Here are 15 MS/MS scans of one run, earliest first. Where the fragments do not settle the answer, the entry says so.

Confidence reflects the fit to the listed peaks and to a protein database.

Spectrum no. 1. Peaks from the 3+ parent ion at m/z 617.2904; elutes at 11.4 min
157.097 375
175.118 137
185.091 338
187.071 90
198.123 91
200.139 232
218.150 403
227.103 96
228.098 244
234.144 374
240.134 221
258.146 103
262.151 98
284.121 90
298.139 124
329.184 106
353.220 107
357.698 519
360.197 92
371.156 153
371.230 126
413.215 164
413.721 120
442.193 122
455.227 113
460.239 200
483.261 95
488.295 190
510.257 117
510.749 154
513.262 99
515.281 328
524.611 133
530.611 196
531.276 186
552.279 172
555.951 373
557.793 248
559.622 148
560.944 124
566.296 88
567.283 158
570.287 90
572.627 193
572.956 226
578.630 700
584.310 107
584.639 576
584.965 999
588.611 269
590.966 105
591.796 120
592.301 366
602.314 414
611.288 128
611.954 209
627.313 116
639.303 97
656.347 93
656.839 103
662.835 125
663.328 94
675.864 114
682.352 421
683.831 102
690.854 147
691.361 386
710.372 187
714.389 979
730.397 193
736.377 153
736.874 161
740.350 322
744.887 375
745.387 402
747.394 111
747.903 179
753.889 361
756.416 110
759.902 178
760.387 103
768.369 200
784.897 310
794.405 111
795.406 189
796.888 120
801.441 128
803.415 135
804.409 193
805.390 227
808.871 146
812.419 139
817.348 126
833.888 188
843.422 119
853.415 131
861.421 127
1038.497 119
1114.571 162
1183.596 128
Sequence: GSTSS(+79.97)TRLHEPEKNAR (0.85) or GSTS(+79.97)STRLHEPEKNAR (0.05)
Positional isomers that this scan does not fully resolve.
Mods: phosphorylation on S5; Calculated monoisotopic mass: 1848.8480 Da; Intensity explained: 21%; Bond coverage: 7 of 15; Observed mass: 1848.849 Da
Matched peaks (best match): 175.118 y1, 228.098 b3-H2O, 357.698 y6 2+, 360.197 y3, 413.215 y7-H2O 2+, 455.227 b9-H3PO4 2+, 488.295 y4, 584.639 parent-H3PO4 3+, 611.288 parent-H2O 3+, 675.864 y11 2+, 710.372 y12-H3PO4 2+, 714.389 y6, 753.889 y13-H3PO4 2+, 804.409 y14-H3PO4 2+, 843.422 y7, 853.415 y14 2+, 1038.497 b10-H3PO4

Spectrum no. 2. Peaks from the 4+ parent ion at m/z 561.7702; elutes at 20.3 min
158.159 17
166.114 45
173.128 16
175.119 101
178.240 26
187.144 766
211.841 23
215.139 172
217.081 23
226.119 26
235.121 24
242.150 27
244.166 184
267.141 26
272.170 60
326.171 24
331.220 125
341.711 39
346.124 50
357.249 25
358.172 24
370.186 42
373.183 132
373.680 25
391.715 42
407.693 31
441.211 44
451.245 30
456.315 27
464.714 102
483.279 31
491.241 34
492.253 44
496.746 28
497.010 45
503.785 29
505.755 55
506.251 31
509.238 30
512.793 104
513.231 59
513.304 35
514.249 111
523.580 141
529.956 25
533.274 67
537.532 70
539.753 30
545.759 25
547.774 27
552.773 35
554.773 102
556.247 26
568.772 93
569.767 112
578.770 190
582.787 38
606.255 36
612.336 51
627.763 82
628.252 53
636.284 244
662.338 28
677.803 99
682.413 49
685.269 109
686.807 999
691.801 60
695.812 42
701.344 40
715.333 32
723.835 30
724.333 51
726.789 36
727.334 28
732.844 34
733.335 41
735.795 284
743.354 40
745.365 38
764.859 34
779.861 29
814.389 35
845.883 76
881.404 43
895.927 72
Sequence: GSPEQQRHPHPGSS(+79.97)PEVLPK (0.45) or GS(+79.97)PEQQRHPHPGSSPEVLPK (0.30) or GSPEQQRHPHPGS(+79.97)SPEVLPK (0.10)
Positional isomers that this scan does not fully resolve.
Observed mass: 2243.052 Da
Matched peaks (best match): 244.166 y2, 341.711 y6 2+, 357.249 y3, 456.315 y4, 509.238 b9 2+, 545.759 y10 2+, 568.772 b10-H2O 2+, 682.413 y6, 732.844 b14-H3PO4 2+, 845.883 b16-H3PO4 2+

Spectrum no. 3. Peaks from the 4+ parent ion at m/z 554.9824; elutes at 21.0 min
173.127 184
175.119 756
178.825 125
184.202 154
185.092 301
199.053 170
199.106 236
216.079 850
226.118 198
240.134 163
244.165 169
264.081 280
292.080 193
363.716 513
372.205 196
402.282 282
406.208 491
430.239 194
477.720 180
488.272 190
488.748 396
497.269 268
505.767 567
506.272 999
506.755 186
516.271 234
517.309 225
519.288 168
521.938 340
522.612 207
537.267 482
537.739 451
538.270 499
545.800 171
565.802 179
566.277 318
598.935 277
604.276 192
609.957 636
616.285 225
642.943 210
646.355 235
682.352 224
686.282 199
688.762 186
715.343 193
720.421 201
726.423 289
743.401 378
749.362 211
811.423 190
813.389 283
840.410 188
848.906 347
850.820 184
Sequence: C(+57.02)MMAQYNRHDS(+79.97)PEDVKR (0.99)
Mods: carbamidomethylation on C1 and phosphorylation on S11; Calculated monoisotopic mass: 2215.8962 Da; Intensity explained: 26%; Bond coverage: 8 of 16; Observed mass: 2215.900 Da
Matched peaks: 175.119 y1, 264.081 a2, 292.080 b2, 372.205 y6 2+, 402.282 y3, 517.309 y4, 598.935 y14 3+, 646.355 y5, 686.282 y16 3+, 688.762 b11-H3PO4 2+, 743.401 y6, 749.362 y12-H3PO4 2+, 813.389 y13-H3PO4 2+, 848.906 y14-H3PO4 2+, 850.820 b13 2+

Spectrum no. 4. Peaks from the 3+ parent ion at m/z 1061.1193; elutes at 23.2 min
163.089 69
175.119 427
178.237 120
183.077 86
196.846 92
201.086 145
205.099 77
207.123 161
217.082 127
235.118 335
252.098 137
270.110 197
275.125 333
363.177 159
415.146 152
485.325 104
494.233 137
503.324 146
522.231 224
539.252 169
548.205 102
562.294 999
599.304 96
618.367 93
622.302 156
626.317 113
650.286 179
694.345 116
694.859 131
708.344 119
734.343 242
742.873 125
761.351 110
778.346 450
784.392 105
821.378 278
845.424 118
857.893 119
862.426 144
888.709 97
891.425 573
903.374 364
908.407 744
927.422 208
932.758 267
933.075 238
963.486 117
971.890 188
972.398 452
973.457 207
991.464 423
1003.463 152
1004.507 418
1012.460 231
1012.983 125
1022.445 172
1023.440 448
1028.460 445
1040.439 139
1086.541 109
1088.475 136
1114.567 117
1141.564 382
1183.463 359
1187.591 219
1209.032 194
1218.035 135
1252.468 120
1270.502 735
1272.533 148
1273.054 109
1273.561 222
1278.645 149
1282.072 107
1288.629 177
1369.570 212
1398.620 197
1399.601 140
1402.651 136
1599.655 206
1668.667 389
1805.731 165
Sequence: (+42.01)-ASSPHQQLLHHHS(+79.97)TEVSC(+57.02)DSSGDSNSVR (0.90) or (+42.01)-ASSPHQQLLHHHST(+79.97)EVSC(+57.02)DSSGDSNSVR (0.05)
Positional isomers that this scan does not fully resolve.
Mods: acetylation on the N-terminus, phosphorylation on S13 and carbamidomethylation on C18; Calculated monoisotopic mass: 3180.3316 Da; Intensity explained: 61%; Bond coverage: 19 of 27; Observed mass: 3180.336 Da
Matched peaks (best match): 175.119 y1, 183.077 b2-H2O, 201.086 b2, 207.123 internal PH-CO, 235.118 internal PH, 270.110 b3-H2O, 275.125 internal HH, 363.177 internal PHQ, 494.233 a5, 522.231 b5, 562.294 y5, 650.286 b6, 708.344 b12 2+, 734.343 y7, 742.873 b13-H3PO4 2+, 778.346 b7, 821.378 y8, 857.893 b15-H3PO4 2+, 891.425 b8, 903.374 y17-H3PO4 2+, 908.407 y9, 971.890 y18-H3PO4 2+, 1004.507 b9, 1023.440 y10, 1028.460 parent-H3PO4 3+, 1040.439 y19-H3PO4 2+, 1088.475 b19-H3PO4 2+, 1141.564 b10, 1183.463 y11, 1252.468 y12-H2O, 1270.502 y12, 1278.645 b11, 1369.570 y13, 1398.620 y25-H3PO4 2+, 1599.655 y15, 1668.667 y16-H3PO4, 1805.731 y17-H3PO4

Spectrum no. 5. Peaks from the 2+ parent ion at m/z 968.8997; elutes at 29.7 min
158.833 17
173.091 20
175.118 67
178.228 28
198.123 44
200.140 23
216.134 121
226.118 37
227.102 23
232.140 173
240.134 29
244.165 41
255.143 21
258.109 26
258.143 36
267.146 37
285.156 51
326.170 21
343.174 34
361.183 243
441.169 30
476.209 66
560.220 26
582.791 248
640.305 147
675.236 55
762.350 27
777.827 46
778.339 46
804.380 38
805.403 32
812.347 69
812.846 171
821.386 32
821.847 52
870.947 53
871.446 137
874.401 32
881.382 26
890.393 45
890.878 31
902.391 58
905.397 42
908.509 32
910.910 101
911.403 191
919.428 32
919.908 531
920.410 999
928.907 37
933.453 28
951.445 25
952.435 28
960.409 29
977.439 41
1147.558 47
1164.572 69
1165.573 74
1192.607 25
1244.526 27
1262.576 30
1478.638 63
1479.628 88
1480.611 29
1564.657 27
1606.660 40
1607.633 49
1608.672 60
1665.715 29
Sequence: SKS(+79.97)C(+57.02)DDGLNTFRDEGR (0.98)
Mods: phosphorylation on S3 and carbamidomethylation on C4; Calculated monoisotopic mass: 1935.7782 Da; Intensity explained: 61%; Bond coverage: 8 of 15; Observed mass: 1935.785 Da
Matched peaks: 175.118 y1, 198.123 b2-H2O, 216.134 b2, 232.140 y2, 285.156 b3-H3PO4, 343.174 y3-H2O, 361.183 y3, 476.209 y4, 560.220 b5-H3PO4, 582.791 y10 2+, 640.305 y11 2+, 675.236 b6-H3PO4, 762.350 y6-NH3, 777.827 y13 2+, 812.347 y14-H3PO4 2+, 919.908 parent-H3PO4 2+, 920.410 parent-H3PO4 2+ M+1, 977.439 y8-NH3, 1147.558 y10-NH3, 1164.572 y10, 1165.573 y10 M+1, 1262.576 y11-NH3, 1478.638 b13-H3PO4

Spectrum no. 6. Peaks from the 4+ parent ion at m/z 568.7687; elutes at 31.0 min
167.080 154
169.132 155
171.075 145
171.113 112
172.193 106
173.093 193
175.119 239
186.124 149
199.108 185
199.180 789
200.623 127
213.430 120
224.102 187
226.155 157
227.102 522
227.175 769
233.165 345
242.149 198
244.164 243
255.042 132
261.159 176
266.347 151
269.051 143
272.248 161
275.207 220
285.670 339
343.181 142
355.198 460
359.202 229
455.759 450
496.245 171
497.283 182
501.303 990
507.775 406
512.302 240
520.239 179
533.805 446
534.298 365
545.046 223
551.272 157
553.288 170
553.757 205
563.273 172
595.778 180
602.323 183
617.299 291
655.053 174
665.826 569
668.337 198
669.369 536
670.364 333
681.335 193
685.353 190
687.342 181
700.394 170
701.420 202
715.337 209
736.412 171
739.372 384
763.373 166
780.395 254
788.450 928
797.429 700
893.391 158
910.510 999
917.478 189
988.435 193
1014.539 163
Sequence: ATS(+79.97)PPHLDGTSNPESTVPEKK (0.80)
Observed mass: 2271.046 Da
Matched peaks: 173.093 b2, 242.149 y4-H2O 2+, 275.207 y2, 501.303 y4, 507.775 y9 2+, 687.342 y13 2+, 701.420 y6, 788.450 y7, 917.478 y8, 1014.539 y9

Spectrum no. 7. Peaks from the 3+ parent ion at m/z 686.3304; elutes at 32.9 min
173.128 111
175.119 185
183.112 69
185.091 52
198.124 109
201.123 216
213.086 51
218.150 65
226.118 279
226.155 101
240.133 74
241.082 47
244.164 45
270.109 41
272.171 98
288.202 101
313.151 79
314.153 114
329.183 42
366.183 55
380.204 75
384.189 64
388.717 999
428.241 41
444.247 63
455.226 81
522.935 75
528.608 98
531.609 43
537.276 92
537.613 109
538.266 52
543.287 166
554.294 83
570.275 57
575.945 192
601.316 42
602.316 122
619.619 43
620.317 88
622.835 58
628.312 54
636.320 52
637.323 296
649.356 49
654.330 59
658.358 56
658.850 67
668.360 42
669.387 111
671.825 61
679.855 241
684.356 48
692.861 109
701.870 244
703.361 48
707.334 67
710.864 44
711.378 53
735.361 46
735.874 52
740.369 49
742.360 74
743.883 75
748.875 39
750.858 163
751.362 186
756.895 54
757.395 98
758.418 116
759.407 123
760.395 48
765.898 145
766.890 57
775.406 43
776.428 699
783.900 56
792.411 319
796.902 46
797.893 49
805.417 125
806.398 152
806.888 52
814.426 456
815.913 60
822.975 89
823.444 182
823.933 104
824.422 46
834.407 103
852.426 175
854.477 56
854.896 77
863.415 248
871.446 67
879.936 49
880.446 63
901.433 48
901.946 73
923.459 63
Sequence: LSMPQSAAVNTT(+79.97)PPHNRR (0.75) or LSMPQSAAVNT(+79.97)TPPHNRR (0.20)
Positional isomers that this scan does not fully resolve.
Observed mass: 2055.969 Da
Matched peaks (best match): 173.128 a2, 175.119 y1, 183.112 b2-H2O, 201.123 b2, 313.151 internal PQS, 314.153 b3-H2O, 329.183 internal SAAV, 380.204 y6-NH3 2+, 384.189 internal PQSA, 388.717 y6 2+, 428.241 y3-NH3, 455.226 internal PQSAA, 554.294 internal PQSAAV, 575.945 y15 3+, 602.316 internal PPHNR, 622.835 y11-H3PO4 2+, 658.358 y12-H3PO4 2+, 671.825 y11 2+, 701.870 y13-H3PO4 2+, 707.334 y12 2+, 750.858 y13 2+, 751.362 y13 2+ M+1, 759.407 y6-NH3, 765.898 y14-H3PO4 2+, 776.428 y6, 814.426 y15-H3PO4 2+, 863.415 y15 2+, 879.936 y16-H3PO4 2+, 923.459 y17-H3PO4 2+

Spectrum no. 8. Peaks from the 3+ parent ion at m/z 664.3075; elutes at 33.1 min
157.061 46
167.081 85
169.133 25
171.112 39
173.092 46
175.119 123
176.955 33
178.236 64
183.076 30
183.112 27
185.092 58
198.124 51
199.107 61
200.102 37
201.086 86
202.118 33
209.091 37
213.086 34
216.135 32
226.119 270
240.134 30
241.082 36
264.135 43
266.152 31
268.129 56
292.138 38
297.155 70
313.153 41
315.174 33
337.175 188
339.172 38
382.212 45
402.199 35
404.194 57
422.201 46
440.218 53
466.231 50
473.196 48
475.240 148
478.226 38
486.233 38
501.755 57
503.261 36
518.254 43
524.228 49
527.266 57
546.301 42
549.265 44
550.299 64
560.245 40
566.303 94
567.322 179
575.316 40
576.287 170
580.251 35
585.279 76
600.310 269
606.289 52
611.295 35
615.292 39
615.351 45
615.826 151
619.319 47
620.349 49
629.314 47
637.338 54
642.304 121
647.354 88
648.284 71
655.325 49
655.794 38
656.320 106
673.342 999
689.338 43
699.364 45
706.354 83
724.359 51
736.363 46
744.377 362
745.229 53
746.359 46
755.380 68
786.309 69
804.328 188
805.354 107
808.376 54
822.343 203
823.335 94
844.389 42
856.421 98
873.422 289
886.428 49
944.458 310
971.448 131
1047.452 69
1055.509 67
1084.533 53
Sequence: KSS(+79.97)PPASSPQAEAPTGGWR (0.90)
Mods: phosphorylation on S3; Calculated monoisotopic mass: 1989.8946 Da; Intensity explained: 54%; Bond coverage: 10 of 18; Observed mass: 1989.901 Da
Matched peaks: 167.081 internal SP-H2O, 173.092 internal AE-CO, 175.119 y1, 183.076 internal AE-H2O, 185.092 internal SP, 198.124 b2-H2O, 199.107 b2-NH3, 200.102 internal QA, 201.086 internal AE, 216.135 b2, 226.119 internal PQ, 240.134 b5-H3PO4 2+, 266.152 internal PPA, 297.155 internal PQA, 313.153 internal SPQ, 337.175 y6 2+, 382.212 b4-H3PO4, 475.240 y4, 524.228 b10 2+, 550.299 b6-H3PO4, 576.287 y5, 637.338 b7-H3PO4, 648.284 b6, 655.325 y6-H2O, 656.320 y6-NH3, 673.342 y6, 724.359 b8-H3PO4, 744.377 y7, 804.328 b8-H2O, 822.343 b8, 873.422 y8, 944.458 y9, 1047.452 b10

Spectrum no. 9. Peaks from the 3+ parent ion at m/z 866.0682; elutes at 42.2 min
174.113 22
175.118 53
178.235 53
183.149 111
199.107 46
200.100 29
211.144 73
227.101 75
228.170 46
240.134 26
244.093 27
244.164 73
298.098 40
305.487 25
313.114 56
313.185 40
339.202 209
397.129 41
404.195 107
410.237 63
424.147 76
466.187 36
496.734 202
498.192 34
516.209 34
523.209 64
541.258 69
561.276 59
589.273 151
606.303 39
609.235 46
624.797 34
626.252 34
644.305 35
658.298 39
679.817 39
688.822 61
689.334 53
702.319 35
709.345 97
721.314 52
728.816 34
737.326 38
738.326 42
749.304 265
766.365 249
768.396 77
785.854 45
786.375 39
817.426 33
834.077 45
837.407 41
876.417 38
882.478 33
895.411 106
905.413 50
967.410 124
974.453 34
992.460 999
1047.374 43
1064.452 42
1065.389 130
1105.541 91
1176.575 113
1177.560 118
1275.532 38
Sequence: QDS(+79.97)QGQKTEPLQALPEGPAHC(+57.02)PK (0.60) or QDSQGQKT(+79.97)EPLQALPEGPAHC(+57.02)PK (0.35)
Positional isomers that this scan does not fully resolve.
Observed mass: 2595.183 Da
Matched peaks (best match): 183.149 internal PL-CO, 199.107 internal EP-CO, 211.144 internal PL, 227.101 internal EP, 244.093 b2, 244.164 y2, 298.098 internal HC(+57.02), 313.114 b3-H3PO4, 313.185 internal LQA, 339.202 internal PLQ, 404.195 y3, 410.237 internal PLQA, 466.187 internal PAHC(+57.02), 496.734 y9 2+, 498.192 b5-H3PO4, 541.258 y4, 589.273 internal PEGPAH, 626.252 b6-H3PO4, 644.305 y12-NH3 2+, 709.345 y6, 737.326 b13-H2O 2+, 766.365 y7, 895.411 y8, 974.453 y9-H2O, 992.460 y9, 1065.389 b9-NH3, 1105.541 y10, 1176.575 y11, 1275.532 b11-NH3

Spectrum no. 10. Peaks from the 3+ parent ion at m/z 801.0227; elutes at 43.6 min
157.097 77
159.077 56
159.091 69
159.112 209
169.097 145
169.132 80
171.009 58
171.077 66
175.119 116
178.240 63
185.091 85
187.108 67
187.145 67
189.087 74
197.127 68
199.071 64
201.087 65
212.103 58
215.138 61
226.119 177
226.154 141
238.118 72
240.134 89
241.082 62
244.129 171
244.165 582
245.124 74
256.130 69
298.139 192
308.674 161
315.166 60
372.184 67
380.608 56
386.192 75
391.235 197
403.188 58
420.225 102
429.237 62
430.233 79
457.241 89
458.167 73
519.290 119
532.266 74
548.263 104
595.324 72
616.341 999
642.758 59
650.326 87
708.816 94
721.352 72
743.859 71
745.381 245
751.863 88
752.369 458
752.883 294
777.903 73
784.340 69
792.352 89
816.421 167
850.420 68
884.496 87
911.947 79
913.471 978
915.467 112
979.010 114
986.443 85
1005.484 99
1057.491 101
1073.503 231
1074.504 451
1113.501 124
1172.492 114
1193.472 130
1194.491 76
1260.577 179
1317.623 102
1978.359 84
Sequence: ESGPGS(+79.97)PAHIESVC(+57.02)PAEPVSASR (0.60) or ESGPGSPAHIES(+79.97)VC(+57.02)PAEPVSASR (0.15) or ES(+79.97)GPGSPAHIESVC(+57.02)PAEPVSASR (0.15)
Positional isomers that this scan does not fully resolve.
Observed mass: 2400.046 Da
Matched peaks (best match): 175.119 y1, 189.087 a2, 199.071 b2-H2O, 212.103 internal GPG, 245.124 y2-NH3, 298.139 internal PAE, 308.674 y6 2+, 429.237 internal IESV, 457.241 y9 2+, 458.167 internal C(+57.02)PAE, 519.290 y5, 616.341 y6, 745.381 y7, 816.421 y8, 913.471 y9, 1073.503 y10

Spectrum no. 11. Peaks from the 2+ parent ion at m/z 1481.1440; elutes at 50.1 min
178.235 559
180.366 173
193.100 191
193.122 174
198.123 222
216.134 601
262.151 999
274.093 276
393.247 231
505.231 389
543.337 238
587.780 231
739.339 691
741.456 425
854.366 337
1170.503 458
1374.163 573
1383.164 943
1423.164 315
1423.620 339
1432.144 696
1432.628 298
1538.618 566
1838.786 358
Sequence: no confident match
Observed mass: 2960.273 Da

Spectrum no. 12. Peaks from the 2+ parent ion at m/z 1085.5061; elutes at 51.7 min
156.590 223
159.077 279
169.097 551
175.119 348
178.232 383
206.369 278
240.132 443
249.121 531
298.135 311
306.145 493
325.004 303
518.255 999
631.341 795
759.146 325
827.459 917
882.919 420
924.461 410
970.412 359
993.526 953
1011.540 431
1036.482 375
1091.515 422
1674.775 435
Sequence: SAFTPATATGSSPS(+79.97)PVLGQGEK (0.55) or SAFTPATATGSS(+79.97)PSPVLGQGEK (0.10) or SAFTPAT(+79.97)ATGSSPSPVLGQGEK (0.05) or SAFTPATAT(+79.97)GSSPSPVLGQGEK (0.05)
Positional isomers that this scan does not fully resolve.
Observed mass: 2168.998 Da
Matched peaks (best match): 159.077 b2, 169.097 internal PA, 249.121 internal FT, 306.145 b3, 518.255 y5, 631.341 y6, 827.459 y8, 1091.515 y10

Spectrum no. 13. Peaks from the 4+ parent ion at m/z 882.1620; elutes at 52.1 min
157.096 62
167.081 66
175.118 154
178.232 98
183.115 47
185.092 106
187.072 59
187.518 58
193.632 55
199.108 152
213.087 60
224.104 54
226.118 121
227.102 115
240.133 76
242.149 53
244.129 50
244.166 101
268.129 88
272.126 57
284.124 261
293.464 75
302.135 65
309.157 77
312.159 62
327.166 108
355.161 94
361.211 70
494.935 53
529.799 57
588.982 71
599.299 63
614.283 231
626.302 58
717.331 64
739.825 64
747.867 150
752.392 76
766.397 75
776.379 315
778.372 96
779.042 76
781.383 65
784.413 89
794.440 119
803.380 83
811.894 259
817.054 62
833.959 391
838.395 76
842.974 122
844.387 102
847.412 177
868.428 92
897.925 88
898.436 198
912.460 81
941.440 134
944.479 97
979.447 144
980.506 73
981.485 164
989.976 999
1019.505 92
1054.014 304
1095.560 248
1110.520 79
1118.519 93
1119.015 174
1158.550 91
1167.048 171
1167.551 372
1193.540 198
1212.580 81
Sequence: S(+79.97)LEKGPSLSVDPEGAPSTAAGPGLPHGEGSTAC(+57.02)RR (0.65) or SLEKGPS(+79.97)LSVDPEGAPSTAAGPGLPHGEGSTAC(+57.02)RR (0.20) or SLEKGPSLS(+79.97)VDPEGAPSTAAGPGLPHGEGSTAC(+57.02)RR (0.05)
Positional isomers that this scan does not fully resolve.
Observed mass: 3524.619 Da
Matched peaks (best match): 157.096 internal PS-CO, 167.081 internal PS-H2O, 175.118 y1, 183.115 b2-H3PO4, 185.092 internal PS, 187.072 internal EG, 199.108 internal PE-CO, 213.087 internal DP, 226.118 internal GAP, 227.102 internal PE, 244.129 internal TAA, 284.124 internal PEG, 302.135 internal SVD, 312.159 b3-H3PO4, 355.161 internal PEGA, 599.299 internal PSLSVD, 614.283 y11 2+, 747.867 y14 2+, 776.379 y15 2+, 778.372 y24 3+, 794.440 b8-H3PO4, 803.380 y16-NH3 2+, 811.894 y16 2+, 838.395 y17-H2O 2+, 847.412 y17 2+, 897.925 y18 2+, 941.440 y19 2+, 979.447 b9, 989.976 y20 2+, 1054.014 y22 2+, 1095.560 b11-H3PO4, 1118.519 y23 2+, 1119.015 y23 2+ M+1, 1158.550 y24-NH3 2+, 1167.048 y24 2+, 1167.551 y24 2+ M+1, 1193.540 b11

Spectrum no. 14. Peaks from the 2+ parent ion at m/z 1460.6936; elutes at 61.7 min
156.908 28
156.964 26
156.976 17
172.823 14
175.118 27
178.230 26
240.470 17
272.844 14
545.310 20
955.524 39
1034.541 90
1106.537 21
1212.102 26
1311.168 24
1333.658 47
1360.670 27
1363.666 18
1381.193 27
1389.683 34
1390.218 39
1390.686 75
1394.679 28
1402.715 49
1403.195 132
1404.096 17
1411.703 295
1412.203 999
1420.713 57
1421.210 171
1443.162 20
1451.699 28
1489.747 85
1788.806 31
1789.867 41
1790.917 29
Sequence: MAPTPIPTRS(+79.97)PSDSSTASTPIAEQIER (0.70) or MAPT(+79.97)PIPTRSPSDSSTASTPIAEQIER (0.10) or MAPTPIPT(+79.97)RSPSDSSTASTPIAEQIER (0.05)
Positional isomers that this scan does not fully resolve.
Observed mass: 2919.373 Da
Matched peaks (best match): 175.118 y1, 545.310 y4, 955.524 y8, 1034.541 b10-H3PO4, 1106.537 y21-H3PO4 2+, 1333.658 b13-H3PO4, 1402.715 y13, 1411.703 parent-H3PO4 2+, 1451.699 parent-H2O 2+, 1489.747 y14

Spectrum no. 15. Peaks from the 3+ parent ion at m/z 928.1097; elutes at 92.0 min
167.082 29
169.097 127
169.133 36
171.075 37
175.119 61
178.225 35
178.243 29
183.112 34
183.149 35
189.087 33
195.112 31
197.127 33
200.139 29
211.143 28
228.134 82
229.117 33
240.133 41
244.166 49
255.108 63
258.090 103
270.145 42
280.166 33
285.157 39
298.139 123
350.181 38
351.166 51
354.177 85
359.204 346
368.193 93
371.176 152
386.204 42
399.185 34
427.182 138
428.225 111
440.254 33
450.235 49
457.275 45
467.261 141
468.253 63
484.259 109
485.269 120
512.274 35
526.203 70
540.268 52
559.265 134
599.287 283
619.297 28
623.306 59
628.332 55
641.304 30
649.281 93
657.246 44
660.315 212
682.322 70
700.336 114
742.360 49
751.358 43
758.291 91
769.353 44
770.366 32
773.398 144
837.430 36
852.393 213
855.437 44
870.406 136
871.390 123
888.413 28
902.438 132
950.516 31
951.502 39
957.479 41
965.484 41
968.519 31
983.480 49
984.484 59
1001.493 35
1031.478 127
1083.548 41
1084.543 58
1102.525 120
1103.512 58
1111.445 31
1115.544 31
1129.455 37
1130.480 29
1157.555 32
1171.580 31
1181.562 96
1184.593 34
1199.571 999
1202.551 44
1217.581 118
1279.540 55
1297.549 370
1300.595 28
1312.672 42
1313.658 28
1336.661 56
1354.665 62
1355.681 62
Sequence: LNGTVPC(+57.02)LLDTSTIPAEELTMS(+79.97)PSR (0.99)
Mods: carbamidomethylation on C7 and phosphorylation on S22; Calculated monoisotopic mass: 2781.2966 Da; Intensity explained: 74%; Bond coverage: 17 of 24; Observed mass: 2781.307 Da
Matched peaks: 169.097 internal PA, 169.133 internal VP-CO, 171.075 internal TS-H2O, 175.119 y1, 183.149 internal IP-CO, 189.087 internal TS, 197.127 internal VP, 200.139 a2, 211.143 internal IP, 228.134 b2, 229.117 internal LD, 258.090 internal PC(+57.02), 285.157 b3, 298.139 internal PAE, 359.204 y3, 368.193 b4-H2O, 371.176 internal PC(+57.02)L, 386.204 b4, 427.182 y7-H2O 2+, 428.225 y4-H3PO4, 457.275 a5, 467.261 b5-H2O, 468.253 b5-NH3, 484.259 internal PC(+57.02)LL, 485.269 b5, 526.203 y4, 540.268 internal PAEEL, 559.265 y5-H3PO4, 599.287 internal PC(+57.02)LLD, 649.281 y11 2+, 657.246 y5, 660.315 y6-H3PO4, 700.336 internal PC(+57.02)LLDT, 742.360 b7, 758.291 y6, 773.398 y7-H3PO4, 837.430 b8-H2O, 852.393 y23 3+, 855.437 b8, 871.390 y7, 902.438 y8-H3PO4, 950.516 b9-H2O, 951.502 b9-NH3, 968.519 b9, 1031.478 y9-H3PO4, 1083.548 b10, 1102.525 y10-H3PO4, 1111.445 y9-H2O, 1129.455 y9, 1184.593 b11, 1199.571 y11-H3PO4, 1279.540 y11-H2O, 1297.549 y11, 1312.672 y12-H3PO4, 1354.665 b13-H2O

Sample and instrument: Taxon: Mus musculus. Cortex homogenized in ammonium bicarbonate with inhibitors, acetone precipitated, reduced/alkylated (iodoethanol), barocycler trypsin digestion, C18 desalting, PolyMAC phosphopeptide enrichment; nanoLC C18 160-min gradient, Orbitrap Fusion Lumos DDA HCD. The sample: strain: C57; material: sensorimotor cortex homogenate; treatment: alpha-synuclein preformed fibrils; time: 3 months post-injection; extract: phosphopeptide enrichment (PolyMAC). Protease: trypsin. Note that the data were acquired on Orbitrap Fusion Lumos with HCD fragmentation.